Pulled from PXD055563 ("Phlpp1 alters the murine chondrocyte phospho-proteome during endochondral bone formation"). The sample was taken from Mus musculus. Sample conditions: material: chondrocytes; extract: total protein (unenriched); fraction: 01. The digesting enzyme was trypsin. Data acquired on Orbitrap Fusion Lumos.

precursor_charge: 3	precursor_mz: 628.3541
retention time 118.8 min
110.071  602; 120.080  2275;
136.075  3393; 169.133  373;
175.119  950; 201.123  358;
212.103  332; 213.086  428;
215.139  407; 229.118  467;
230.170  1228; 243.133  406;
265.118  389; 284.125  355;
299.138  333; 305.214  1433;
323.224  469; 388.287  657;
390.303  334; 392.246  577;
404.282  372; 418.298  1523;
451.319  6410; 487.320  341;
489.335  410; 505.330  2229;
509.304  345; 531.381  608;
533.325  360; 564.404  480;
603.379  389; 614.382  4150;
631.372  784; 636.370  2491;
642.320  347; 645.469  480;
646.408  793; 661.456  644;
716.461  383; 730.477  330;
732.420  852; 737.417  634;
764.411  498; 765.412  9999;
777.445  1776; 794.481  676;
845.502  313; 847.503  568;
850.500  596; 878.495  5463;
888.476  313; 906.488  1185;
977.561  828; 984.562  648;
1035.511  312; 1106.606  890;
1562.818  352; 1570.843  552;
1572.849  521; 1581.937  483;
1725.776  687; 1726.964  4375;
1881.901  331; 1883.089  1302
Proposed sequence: [TMTpro]-SLMELVEYYK[TMTpro], probability 99%
Chemical formula: C75[13C]14H141N13[15N]4O24S
Calculated mass: 1882.0407 Da
Bond coverage: 9 of 9
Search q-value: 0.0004
Observed mass: 1882.040 Da
Fragment ions: 451.319 is y1 +K[TMTpro] | 614.382 is y2 +Y | 777.445 is y3 +Y | 906.488 is y4 +E | 392.246 is b1 +[TMTpro]-S | 505.330 is b2 +L | 636.370 is b3 +M | 765.412 is b4 +E | 878.495 is b5 +L | 977.561 is b6 +V | 1106.606 is b7 +E | 888.476 is y4-H2O | 487.320 is b2-H2O | 737.417 is a4 | 850.500 is a5 | 201.123 is int(VE-CO) | 215.139 is int(EL-CO) | 229.118 is int(VE) | 243.133 is int(EL) | 136.075 is Y immonium | 305.214 is whole tag